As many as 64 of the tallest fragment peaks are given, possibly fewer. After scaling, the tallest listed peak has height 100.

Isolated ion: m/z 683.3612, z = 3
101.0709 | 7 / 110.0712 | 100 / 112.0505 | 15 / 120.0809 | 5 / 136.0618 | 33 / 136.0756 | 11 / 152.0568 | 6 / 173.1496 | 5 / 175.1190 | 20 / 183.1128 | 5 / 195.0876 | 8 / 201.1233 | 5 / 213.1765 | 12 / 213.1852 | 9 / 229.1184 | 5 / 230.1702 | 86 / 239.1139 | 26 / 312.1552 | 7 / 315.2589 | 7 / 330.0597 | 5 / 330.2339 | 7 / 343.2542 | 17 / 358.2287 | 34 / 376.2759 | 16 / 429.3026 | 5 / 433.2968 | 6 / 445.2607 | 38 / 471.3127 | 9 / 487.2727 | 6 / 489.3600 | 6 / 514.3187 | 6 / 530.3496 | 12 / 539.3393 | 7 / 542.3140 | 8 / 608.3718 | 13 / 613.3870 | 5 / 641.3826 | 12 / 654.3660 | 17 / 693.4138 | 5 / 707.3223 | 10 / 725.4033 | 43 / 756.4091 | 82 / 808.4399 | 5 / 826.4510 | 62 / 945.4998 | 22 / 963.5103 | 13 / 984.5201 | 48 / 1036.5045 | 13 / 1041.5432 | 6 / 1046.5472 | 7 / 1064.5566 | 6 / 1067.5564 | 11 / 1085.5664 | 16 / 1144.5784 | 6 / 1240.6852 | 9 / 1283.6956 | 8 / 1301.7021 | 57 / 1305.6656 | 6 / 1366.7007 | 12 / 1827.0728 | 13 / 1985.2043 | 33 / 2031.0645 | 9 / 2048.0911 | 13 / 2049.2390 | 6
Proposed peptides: {"[+229.1629]-QSPVDIDTHTAK[+229.1629]YD": "99%"}
Modified residues: a TMT 6/10/11-plex tag on the N-terminus and a TMT 6/10/11-plex tag on K12
Calculated monoisotopic mass: 2047.0628 Da
Error: -0.5 ppm
Bond coverage: 10 of 13
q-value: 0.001
Observed mass: 2047.062 Da
Peptide ends: one end was not made by the enzyme
Interpreted peaks:
| m/z | ion |
|---|---|
| 110.0712 | imm. H |
| 230.1702 | cleaved tag |
| 756.4091 | b5 |
| 826.4510 | y5 |
| 984.5201 | b7 |
| 725.4033 | y4 |
| 445.2607 | b2 |
| 358.2287 | b1 |
| 239.1139 | int(TH) |
| 945.4998 | y6-H2O |
| 654.3660 | y3 |
| 1085.5664 | b8 |
| 963.5103 | y6 |
| 641.3826 | b4 |
| 530.3496 | int(TAK[+229.1629]) |
| 136.0756 | imm. Y |
| 1067.5564 | b8-H2O |
| 542.3140 | b3 |
| 1046.5472 | y7-H2O |
| 330.2339 | a1 |
| 312.1552 | int(PVD) |
| 101.0709 | imm. Q |
| 1064.5566 | y7 |
| 1305.6656 | b10-H2O |
| 514.3187 | a3 |
| 201.1233 | int(DI-CO) |
| 613.3870 | a4 |
| 229.1184 | int(DI) |
| 693.4138 | int(TAK[+229.1629]Y) |
| 429.3026 | int(AK[+229.1629]) |
| 808.4399 | y5-H2O |

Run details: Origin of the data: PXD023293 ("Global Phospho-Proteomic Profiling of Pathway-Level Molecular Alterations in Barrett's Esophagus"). Sample species: Homo sapiens. The sample: material: esophageal biopsy; multiplexed: Barrett's esophagus, paired adjacent normal and non-Barrett's control biopsies. enzyme=trypsin. The measurements were made on Q Exactive HF-X. Fragments with a clear isotope pattern were recalculated as singly charged ions.